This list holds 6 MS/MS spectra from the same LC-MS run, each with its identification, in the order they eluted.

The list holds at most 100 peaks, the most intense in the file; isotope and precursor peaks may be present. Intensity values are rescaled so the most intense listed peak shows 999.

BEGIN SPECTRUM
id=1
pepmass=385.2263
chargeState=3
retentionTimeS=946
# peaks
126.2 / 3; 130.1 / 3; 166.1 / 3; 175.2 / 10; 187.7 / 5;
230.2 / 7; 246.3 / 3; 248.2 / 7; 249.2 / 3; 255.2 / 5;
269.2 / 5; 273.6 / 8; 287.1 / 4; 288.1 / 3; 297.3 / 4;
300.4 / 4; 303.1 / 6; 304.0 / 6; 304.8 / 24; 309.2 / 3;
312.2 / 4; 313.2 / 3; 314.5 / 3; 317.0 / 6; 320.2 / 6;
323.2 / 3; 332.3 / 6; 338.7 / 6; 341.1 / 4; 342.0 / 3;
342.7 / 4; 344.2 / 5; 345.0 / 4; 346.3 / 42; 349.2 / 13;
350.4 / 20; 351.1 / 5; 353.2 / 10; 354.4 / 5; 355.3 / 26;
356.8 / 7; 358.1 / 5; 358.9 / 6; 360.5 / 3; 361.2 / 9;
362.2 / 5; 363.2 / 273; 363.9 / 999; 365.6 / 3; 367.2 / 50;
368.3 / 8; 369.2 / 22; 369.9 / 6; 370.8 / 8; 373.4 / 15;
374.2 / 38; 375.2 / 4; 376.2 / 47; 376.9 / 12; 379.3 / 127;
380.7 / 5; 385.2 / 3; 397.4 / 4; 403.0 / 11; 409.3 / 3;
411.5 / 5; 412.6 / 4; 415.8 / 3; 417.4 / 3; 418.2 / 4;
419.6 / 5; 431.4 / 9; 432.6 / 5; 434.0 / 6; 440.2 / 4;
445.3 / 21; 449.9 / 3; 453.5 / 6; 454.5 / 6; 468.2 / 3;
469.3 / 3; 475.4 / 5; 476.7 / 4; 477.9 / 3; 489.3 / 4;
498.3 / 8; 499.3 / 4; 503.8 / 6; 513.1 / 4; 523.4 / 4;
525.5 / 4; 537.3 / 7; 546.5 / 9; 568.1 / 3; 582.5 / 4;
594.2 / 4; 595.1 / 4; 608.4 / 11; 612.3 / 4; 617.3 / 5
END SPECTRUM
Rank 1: [+229.1629]-HGLATAGAAR, probability 0.85
Chemical formula: C46[13C]4H85N16[15N]O14
Matched intensity: 16%
Bond coverage: 4 of 9
Protein: Arf-GAP with Rho-GAP domain, ANK repeat and PH domain-containing protein 3 (ARAP3, Q8WWN8)
Matched peaks: y4+ = 374.2, y5+ = 445.3, b1+ = 367.2, b4++ = 304.8, b5++ = 355.3, b5-H2O++ = 346.3, parent-H2O+++ = 379.3, b1+ 13C = 368.3, y4+ 13C = 375.2

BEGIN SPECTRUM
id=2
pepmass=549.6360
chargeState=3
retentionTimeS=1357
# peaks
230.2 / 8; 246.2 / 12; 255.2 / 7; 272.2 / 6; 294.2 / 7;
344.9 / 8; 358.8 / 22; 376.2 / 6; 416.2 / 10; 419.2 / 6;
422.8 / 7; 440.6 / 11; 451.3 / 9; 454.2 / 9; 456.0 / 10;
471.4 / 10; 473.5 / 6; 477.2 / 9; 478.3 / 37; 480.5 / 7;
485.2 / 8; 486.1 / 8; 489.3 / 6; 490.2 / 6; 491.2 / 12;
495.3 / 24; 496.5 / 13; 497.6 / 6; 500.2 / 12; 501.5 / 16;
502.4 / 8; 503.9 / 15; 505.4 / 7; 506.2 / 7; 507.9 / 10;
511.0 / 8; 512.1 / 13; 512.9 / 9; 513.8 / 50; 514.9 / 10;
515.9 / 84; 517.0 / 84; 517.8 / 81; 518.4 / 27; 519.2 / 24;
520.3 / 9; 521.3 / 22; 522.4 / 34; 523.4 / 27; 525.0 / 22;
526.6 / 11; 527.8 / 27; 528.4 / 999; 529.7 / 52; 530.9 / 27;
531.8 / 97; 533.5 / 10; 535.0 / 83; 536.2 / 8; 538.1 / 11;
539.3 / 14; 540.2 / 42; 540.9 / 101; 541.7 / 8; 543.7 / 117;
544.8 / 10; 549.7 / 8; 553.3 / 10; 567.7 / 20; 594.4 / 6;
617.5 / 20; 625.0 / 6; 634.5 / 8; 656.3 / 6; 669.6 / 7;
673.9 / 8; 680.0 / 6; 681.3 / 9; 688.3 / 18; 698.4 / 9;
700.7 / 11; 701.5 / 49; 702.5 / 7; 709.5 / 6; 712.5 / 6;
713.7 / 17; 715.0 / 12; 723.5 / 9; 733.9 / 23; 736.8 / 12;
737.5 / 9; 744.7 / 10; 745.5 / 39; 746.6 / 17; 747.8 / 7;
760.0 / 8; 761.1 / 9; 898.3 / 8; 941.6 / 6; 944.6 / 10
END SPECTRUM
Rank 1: [+229.1629]-K[+229.1629]EQGEPM[+15.9949]TPR, probability 0.90
Chemical formula: C64[13C]8H121N17[15N]2O22S
Matched intensity: 8%
Bond coverage: 2 of 9
Protein: Pre-mRNA-splicing factor ATP-dependent RNA helicase PRP16 (DHX38, Q92620)
Matched peaks: y5+ = 617.5, b2++ = 358.8, b5++ = 515.9, parent-H2O+++ = 543.7

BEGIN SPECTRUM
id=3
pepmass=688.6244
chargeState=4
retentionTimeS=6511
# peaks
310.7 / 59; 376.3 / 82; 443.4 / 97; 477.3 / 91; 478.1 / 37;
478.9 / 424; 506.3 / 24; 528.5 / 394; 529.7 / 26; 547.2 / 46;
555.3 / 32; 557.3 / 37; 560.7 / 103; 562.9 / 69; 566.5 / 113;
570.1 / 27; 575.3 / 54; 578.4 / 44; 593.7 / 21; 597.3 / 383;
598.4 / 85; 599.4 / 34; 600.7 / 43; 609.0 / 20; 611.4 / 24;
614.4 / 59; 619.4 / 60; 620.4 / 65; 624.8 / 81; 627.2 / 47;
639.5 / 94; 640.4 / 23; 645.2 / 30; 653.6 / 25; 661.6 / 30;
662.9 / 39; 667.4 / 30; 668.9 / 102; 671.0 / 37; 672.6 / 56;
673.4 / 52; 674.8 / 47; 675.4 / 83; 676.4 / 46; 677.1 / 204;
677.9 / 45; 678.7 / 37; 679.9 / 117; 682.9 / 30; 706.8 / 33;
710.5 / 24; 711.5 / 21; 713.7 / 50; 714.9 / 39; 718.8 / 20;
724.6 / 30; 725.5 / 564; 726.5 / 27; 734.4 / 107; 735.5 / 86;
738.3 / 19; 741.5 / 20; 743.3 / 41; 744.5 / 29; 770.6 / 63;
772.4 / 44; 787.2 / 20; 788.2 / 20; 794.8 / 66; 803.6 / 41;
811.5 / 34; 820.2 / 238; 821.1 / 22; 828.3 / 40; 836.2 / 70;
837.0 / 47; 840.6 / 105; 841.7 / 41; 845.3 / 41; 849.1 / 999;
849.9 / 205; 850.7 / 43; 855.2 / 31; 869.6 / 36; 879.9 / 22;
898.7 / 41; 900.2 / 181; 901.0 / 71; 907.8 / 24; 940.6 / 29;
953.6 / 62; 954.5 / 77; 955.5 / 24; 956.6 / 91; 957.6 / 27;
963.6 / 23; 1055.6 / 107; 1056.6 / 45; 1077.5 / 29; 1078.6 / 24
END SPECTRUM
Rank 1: [+229.1629]-ALAETGIAVPSYYNPAAVNPM[+15.9949]K[+229.1629], probability 0.90
Chemical formula: C119[13C]8H201N27[15N]2O36S
Matched intensity: 32%
Bond coverage: 8 of 21
Protein: Arginine/serine-rich coiled-coil protein 2 (RSRC2, Q7L4I2)
Matched peaks: y1+ = 376.3, y4+ = 734.4, y10++ = 675.4, y13++ = 849.1, b4+ = 614.4, b6+ = 772.4, b7++ = 443.4, b8+ = 956.6, b8++ = 478.9, b9+ = 1055.6, b9++ = 528.5, b9+ 13C = 1056.6

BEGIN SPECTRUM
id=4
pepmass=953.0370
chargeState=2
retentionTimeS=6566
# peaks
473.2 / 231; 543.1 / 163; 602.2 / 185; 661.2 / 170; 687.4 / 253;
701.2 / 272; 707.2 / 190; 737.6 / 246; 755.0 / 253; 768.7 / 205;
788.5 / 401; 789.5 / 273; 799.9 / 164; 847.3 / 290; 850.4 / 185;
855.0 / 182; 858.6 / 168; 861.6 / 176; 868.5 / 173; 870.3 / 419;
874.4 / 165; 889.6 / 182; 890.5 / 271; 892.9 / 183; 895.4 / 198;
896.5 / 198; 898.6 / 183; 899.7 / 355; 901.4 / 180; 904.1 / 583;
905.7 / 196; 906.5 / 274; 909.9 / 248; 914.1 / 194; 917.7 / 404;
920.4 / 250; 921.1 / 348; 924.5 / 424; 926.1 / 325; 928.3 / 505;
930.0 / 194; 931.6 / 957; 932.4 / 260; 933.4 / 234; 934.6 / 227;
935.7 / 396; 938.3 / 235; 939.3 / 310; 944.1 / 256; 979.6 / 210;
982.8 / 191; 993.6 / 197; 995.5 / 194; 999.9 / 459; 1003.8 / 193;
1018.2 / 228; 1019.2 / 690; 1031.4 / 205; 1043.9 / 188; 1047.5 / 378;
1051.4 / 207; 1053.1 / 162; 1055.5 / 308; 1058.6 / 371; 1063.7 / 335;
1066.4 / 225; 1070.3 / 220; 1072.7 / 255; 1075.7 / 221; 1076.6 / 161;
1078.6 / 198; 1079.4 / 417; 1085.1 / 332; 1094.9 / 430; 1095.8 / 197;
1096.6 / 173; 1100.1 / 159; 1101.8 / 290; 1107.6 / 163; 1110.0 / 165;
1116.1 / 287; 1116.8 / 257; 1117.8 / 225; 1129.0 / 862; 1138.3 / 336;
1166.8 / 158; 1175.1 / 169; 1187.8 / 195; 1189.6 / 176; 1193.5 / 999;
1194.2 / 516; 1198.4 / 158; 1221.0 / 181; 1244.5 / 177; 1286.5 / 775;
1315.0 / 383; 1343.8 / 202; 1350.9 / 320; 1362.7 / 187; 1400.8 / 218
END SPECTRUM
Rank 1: [+229.1629]-C[+57.0215]DGQVLLTQVWK[+229.1629], probability 0.90
Chemical formula: C80[13C]8H143N19[15N]2O23S
Matched intensity: 6%
Bond coverage: 5 of 11
Protein: FERM, ARHGEF and pleckstrin domain-containing protein 2 (FARP2, O94887)
Matched peaks: y5+ = 890.5, y6+ = 1003.8, y7+ = 1116.8, y10+ = 1400.8, b9+ = 1244.5, y9+ or b10+ = 1343.8, parent-H2O++ = 944.1, y7+ 13C = 1117.8

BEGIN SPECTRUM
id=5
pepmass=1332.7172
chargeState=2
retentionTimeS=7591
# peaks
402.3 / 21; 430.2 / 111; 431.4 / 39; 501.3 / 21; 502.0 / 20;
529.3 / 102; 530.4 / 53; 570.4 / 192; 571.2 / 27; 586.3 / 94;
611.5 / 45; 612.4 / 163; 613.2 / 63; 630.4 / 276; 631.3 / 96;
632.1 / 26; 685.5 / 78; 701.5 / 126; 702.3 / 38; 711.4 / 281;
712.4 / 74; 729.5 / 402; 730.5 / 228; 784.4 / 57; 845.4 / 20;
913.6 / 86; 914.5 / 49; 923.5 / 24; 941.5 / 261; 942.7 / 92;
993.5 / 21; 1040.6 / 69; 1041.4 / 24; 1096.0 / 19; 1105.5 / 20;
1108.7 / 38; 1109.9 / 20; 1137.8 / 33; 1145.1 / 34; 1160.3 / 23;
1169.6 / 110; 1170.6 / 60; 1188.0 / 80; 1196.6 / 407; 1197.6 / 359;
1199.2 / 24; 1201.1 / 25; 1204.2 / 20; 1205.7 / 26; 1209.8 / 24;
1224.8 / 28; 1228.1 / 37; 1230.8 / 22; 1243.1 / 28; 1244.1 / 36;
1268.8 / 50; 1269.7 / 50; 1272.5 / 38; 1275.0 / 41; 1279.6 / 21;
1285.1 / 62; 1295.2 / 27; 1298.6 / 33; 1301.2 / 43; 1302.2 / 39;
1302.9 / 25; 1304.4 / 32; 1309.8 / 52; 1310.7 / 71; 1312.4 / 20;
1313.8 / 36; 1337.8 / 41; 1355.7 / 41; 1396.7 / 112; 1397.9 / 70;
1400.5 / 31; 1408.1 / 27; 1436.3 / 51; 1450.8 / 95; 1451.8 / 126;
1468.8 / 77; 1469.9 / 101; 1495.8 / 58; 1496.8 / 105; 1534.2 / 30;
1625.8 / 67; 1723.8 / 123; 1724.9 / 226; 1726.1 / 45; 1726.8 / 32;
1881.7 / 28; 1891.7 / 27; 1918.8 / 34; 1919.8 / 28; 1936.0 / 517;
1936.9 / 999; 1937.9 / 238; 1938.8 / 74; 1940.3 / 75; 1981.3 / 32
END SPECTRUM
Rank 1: [+229.1629]-AEVTVPDVEVSLPSVEVDVQAPR, probability 0.99
Chemical formula: C114[13C]4H195N28[15N]O40
Matched intensity: 57%
Bond coverage: 12 of 22
Protein: Protein AHNAK2 (AHNAK2, Q8IVF2)
Matched peaks: y5+ = 570.4, y7+ = 784.4, y11+ = 1196.6, y12+ = 1309.8, y13+ = 1396.7, y14+ = 1495.8, y16+ = 1723.8, y18+ = 1936.0, b2+ = 430.2, b3+ = 529.3, b4+ = 630.4, b5+ = 729.5, b7+ = 941.5, b8+ = 1040.6, b9+ = 1169.6, b10+ = 1268.8, b11+ = 1355.7, b12+ = 1468.8, b4-H2O+ = 612.4, b5-H2O+ = 711.4, b7-H2O+ = 923.5, b11-H2O+ = 1337.8, b12-H2O+ = 1450.8, b12-NH3+ = 1451.8, a2+ = 402.3, a3+ = 501.3, a5+ = 701.5, y8+ or a7+ = 913.6, b2+ 13C = 431.4, y5+ 13C = 571.2, b4-H2O+ 13C = 613.2, b4+ 13C = 631.3, b5+ 13C = 730.5, b7+ 13C = 942.7, b8+ 13C = 1041.4, b9+ 13C = 1170.6, y11+ 13C = 1197.6, b10+ 13C = 1269.7, y13+ 13C = 1397.9

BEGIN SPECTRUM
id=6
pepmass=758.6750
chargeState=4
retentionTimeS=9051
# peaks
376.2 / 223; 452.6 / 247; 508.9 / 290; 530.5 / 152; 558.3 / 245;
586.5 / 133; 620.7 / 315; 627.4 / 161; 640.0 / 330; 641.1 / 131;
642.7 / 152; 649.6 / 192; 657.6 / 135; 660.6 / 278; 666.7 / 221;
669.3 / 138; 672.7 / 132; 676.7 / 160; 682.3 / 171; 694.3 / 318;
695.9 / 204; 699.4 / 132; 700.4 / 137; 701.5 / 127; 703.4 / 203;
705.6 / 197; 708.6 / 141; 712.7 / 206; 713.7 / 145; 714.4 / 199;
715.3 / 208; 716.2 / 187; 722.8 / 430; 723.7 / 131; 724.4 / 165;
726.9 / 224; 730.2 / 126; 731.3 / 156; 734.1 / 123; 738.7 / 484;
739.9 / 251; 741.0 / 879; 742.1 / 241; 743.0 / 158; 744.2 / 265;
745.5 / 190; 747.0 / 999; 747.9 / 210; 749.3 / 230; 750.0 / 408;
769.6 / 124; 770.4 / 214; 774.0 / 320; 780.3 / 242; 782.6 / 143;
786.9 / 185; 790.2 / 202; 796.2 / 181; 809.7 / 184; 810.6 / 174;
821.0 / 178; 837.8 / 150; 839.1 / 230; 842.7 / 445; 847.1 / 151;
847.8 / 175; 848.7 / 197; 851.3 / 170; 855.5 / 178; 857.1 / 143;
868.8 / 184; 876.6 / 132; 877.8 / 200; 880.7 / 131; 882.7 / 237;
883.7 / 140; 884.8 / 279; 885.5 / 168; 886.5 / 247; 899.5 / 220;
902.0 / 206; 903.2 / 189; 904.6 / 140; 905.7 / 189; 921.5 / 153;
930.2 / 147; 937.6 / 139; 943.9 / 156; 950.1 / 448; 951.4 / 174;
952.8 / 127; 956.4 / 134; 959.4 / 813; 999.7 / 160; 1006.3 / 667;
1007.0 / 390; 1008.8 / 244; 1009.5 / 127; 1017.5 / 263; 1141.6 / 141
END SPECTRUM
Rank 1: [+229.1629]-AVLM[+15.9949]ENIVYLTNSLELEHIEVK[+229.1629], probability 0.90
Chemical formula: C131[13C]8H229N29[15N]2O41S
Matched intensity: 14%
Bond coverage: 5 of 21
Protein: Leucine--tRNA ligase, cytoplasmic (LARS1, Q9P2J5)
Matched peaks: y1+ = 376.2, y11++ = 770.4, y12++ = 821.0, y13++ = 877.8, y15++ = 1008.8, b11++ = 747.0, y14+++ or b9++ = 640.0, y14++ or b15-H2O++ = 959.4

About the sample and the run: Species of origin: Homo sapiens. Experimental condition: fraction: 18. Proteins were proteolysed with trypsin. The fragmentation method was CID, and the measurements were made on Orbitrap Fusion Lumos. Low-resolution MS/MS; allow 0.5 m/z on fragment masses.